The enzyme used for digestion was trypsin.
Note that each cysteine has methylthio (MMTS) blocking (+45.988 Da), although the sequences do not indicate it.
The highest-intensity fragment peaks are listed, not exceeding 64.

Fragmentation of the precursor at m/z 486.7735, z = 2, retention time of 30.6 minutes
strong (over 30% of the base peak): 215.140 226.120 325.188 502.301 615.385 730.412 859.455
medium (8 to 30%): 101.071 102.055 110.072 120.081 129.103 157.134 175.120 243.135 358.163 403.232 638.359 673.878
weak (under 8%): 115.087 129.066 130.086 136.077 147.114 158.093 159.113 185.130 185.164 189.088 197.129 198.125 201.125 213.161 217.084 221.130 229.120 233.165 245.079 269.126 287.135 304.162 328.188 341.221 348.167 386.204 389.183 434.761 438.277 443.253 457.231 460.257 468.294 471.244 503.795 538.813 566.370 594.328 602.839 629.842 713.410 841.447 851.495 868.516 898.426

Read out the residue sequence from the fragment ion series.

Given a precursor m/z of 486.7735 and a charge of 2+, the neutral mass equals 971.532 Da.

y ions: C-terminus first, starting mass water plus a proton (19.018):
y1 175.120: +156.102 = R
y2 304.162: +129.042 = E
y3 403.232: +99.070 = V
y4 502.301: +99.069 = V
y5 615.385: +113.084 = L/I
y6 730.412: +115.027 = D
y7 859.455: +129.043 = E
Last y ion to MH+: 113.08 = L/I

Starting from a proton (1.007), the b series reads from the N-terminus:
b2 243.135: +242.128 = a gap, perhaps E + L/I, or K + N
b3 358.163: +115.028 = D
b4 471.244: +113.081 = L/I

Matched to LEDIVVER, 971.529 Da calc. The mass differences alone cannot distinguish L from I.

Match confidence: 0.99
Ions assigned: imm(E) = 102.06; y1-NH3 = 158.09; y1 = 175.12; int. IV-CO = 185.16; int. DI-CO = 201.13; int. IV = 213.16; a2 = 215.14; int. ED-CO = 217.08; int. DI = 229.12; b2 = 243.14; int. ED = 245.08; y2-NH3 = 287.14; y2 = 304.16; int. DIV = 328.19; b3 = 358.16; y3-NH3 = 386.20; y3 = 403.23; a4 = 443.25; int. EDIV = 457.23; b4 = 471.24; y4 = 502.30; y5 = 615.39; y6 = 730.41; y7-H2O = 841.45; y7 = 859.46